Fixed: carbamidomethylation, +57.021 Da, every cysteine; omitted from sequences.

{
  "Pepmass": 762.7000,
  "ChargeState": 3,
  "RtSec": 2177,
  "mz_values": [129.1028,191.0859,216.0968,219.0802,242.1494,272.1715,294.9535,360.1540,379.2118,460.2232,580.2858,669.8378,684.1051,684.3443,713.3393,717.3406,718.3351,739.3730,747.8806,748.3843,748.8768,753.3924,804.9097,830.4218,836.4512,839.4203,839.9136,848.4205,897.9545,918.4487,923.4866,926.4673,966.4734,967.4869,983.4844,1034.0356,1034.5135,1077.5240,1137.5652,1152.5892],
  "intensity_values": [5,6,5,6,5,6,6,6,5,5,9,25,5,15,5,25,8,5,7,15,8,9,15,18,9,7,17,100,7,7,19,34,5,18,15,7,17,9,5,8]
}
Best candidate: MSTNGVSNGVSNGLHLHSNGFR selected as M+1 - strong
Chemical formula: C94H149N33O32S
Calculated monoisotopic mass: 2284.0767 Da
Backbone bonds with an ion: 14 of 21
Protein match: WD and tetratricopeptide repeats protein 1 (WDTC1, Q8N5D0)
Protein positions: 323-344
Neutral mass: 2285.078 Da (M+1 peak)
Fragment ions:
ion	m/z
y3+	379.2118
y5+	580.2858
y6+	717.3406
y7+	830.4218
y8+	967.4869
y12++	669.8378
y14++	747.8806
y15++	804.9097
y16++	848.4205
y17++	897.9545
y18++	926.4673
y19++	983.4844
y21++	1077.5240
b2+	219.0802
y14-NH3++	739.3730
y16-H2O++	839.4203
y16-NH3++	839.9136
a2+	191.0859
internal TN	216.0968
internal STNG	360.1540
y14++ 13C	748.3843

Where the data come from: The material is from Homo sapiens. Digestion was done with trypsin. Fragmentation type: HCD.